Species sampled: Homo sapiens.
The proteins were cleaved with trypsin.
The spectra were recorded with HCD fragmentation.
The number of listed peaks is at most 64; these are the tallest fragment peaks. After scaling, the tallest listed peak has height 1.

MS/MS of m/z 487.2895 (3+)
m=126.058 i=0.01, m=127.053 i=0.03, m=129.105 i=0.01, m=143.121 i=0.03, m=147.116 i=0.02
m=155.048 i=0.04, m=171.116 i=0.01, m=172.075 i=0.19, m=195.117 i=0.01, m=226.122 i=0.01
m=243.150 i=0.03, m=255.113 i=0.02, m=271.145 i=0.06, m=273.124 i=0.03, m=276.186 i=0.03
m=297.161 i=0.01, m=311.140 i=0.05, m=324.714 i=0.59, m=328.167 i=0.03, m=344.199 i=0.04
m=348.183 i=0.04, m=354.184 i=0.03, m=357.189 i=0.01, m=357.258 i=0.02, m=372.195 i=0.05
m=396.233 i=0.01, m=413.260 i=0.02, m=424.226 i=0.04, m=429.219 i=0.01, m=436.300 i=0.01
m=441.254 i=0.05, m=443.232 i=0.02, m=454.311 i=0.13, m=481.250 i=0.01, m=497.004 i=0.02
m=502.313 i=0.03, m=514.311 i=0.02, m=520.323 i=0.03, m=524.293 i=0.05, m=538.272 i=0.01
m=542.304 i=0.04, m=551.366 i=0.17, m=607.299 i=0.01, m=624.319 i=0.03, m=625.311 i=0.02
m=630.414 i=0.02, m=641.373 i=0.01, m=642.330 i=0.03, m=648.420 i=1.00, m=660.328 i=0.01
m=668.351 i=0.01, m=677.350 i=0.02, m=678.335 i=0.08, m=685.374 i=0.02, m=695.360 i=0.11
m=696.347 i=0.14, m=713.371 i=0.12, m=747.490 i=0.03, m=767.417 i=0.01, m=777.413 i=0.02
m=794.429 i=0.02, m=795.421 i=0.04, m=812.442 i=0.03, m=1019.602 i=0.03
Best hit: [Acetyl]-KEERKVPPPIPK (0.99)
Mods: acetylation on the N-terminus | Chemical formula: C67H114N18O18 | Theoretical neutral mass: 1458.8558 Da | Cleavages seen: 7 of 11 | From protein: Disks large-associated protein 2 (DLGAP2, Q9P1A6) | Position in protein: 982-993 | Taxon: Homo sapiens | Order not fixed by the main ion series: E2-K5, I10-P11
Fragment annotation:
- y6, 648.420
- y6^2+, 324.714
- y5, 551.366
- y4, 454.311
- y7, 747.490
- internal PPPIP, 502.313
- y5^2+, 276.186
- a1, 143.121
- y1, 147.116
- y3, 357.258
- y1-18, 129.105
- y4-18, 436.300
- internal PP, 195.117
- b1, 171.116